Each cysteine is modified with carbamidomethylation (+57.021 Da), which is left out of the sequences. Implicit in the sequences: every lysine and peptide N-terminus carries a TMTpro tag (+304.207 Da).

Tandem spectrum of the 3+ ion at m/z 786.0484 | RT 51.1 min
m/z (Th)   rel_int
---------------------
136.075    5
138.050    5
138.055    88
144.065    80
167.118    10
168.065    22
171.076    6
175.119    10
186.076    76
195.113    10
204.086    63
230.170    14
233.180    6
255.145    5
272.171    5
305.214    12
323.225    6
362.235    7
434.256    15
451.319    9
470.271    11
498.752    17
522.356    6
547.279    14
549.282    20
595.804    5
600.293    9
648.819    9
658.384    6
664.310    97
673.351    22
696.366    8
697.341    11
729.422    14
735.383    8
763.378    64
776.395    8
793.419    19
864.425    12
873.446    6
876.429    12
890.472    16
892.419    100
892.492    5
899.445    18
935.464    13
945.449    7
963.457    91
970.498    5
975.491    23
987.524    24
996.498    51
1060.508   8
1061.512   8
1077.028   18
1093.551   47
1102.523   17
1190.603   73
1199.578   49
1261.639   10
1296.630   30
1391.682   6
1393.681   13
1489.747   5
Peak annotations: y(1) +R at 175.119, y(2) +P at 272.171, y(4) +PT at 470.271, y(6) +PE at 696.366, y(7) +P at 793.419, y(8) +P at 890.472, y(9) +P at 987.524, b(1) +E at 434.256, b(2) +D at 549.282, b(3) +D at 664.310, b(4) +V at 763.378, b(5) +E at 892.419, b(6) +A at 963.457, b(7) +P at 1060.508, y(2)-NH3 at 255.145, y(7)-NH3 at 776.395, y(8)-NH3 at 873.446, y(9)-NH3 at 970.498, b(6)-H2O at 945.449, a(4) at 735.383, a(5) at 864.425, a(6) at 935.464, HexNAc fragment at 138.055, HexNAc fragment at 144.065, HexNAc-2H2O at 168.065, HexNAc-H2O at 186.076, HexNAc at 204.086, Y0++ at 975.491, Y1++ at 1077.028, int. PP-CO at 167.118, int. PP at 195.113, intact tag at 305.214, b(7) isotope at 1061.512
Call: EDDVEAPPPPEPT[+406.1587]PR
Estimated probability: 90%
Chemical formula: C95[13C]7H159N21[15N]2O40
Calculated mass: 2355.1290 Da
Mass error: -2.4 ppm

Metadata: The biological material was derived from Homo sapiens. Digestion was done with trypsin. Acquisition details: instrument Orbitrap Exploris 480, fragmentation HCD.